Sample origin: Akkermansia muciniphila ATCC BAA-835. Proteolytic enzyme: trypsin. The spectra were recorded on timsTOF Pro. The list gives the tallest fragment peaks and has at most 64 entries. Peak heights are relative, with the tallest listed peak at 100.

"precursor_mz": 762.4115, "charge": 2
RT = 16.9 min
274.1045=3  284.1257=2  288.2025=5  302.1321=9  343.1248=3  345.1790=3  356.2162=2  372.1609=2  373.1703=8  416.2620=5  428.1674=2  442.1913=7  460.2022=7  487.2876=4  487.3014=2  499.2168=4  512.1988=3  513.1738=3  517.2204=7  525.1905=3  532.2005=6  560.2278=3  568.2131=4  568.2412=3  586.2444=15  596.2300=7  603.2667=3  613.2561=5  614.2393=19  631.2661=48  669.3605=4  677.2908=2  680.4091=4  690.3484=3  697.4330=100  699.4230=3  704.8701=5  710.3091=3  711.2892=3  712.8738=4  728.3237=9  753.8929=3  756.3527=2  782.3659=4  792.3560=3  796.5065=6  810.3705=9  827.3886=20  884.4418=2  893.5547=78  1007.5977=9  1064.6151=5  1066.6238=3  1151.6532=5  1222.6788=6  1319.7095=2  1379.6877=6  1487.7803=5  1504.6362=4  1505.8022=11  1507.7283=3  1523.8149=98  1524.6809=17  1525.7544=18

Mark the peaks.
y2 +LR at 288.2025 | y3 +Q at 416.2620 | y4 +A at 487.3014 | y6 +PL at 697.4330 | y7 +V at 796.5065 | y8 +P at 893.5547 | y9 +N at 1007.5977 | y10 +G at 1064.6151 | y11 +S at 1151.6532 | y12 +A at 1222.6788 | y13++ +D at 669.3605 | y14++ +S at 712.8738 | b3 +VSD at 302.1321 | b4 +A at 373.1703 | b5 +S at 460.2022 | b6 +G at 517.2204 | b7 +N at 631.2661 | b8 +P at 728.3237 | b9 +V at 827.3886 | y6-NH3 at 680.4091 | y13-H2O at 1319.7095 | b3-H2O at 284.1257 | b5-H2O at 442.1913 | b6-H2O at 499.2168 | b7-H2O at 613.2561 | b7-NH3 at 614.2393 | b8-H2O at 710.3091 | b8-NH3 at 711.2892 | b9-NH3 at 810.3705 | prec-NH3++ at 753.8929 | prec at 1523.8149 | int(SDA) at 274.1045

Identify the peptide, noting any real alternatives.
{"VSDASGNPVPLAQLR": "confident, 99%"}

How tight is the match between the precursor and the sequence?
Calc. m/z 762.4125, error -1.3 ppm.

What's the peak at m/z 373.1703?
m/z 373.1703 is identified as b4, representing the first 4 residues (VSDA), charge 1+.

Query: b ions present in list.
b3, b4, b5, b6, b7, b8 and b9.

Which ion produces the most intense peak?
That peak, m/z 697.4330, is y6: the last 6 residues (PLAQLR), charge 1+.